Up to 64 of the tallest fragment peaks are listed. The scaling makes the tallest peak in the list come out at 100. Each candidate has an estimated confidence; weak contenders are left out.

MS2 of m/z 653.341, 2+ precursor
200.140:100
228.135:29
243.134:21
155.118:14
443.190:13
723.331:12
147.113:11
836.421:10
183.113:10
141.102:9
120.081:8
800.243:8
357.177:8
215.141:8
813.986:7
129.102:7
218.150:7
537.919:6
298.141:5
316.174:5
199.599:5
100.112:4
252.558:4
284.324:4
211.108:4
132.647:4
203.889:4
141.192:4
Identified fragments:
m/z 200.140: a2
m/z 228.135: b2
m/z 243.134: int. IE
m/z 723.331: y6
m/z 147.113: y1
m/z 836.421: y7
m/z 120.081: imm. F
m/z 357.177: b3
m/z 215.141: int. IE-CO
m/z 129.102: y1-H2O
m/z 218.150: y2
m/z 211.108: b2-NH3
Ranking: {"NIEILENDFAK": "confident"}
Explained intensity: 67% | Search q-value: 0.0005 | Neutral mass: 1304.667 Da

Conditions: Conditions of this sample: material: cell pellet. Digested with trypsin. The spectra were recorded on Q Exactive.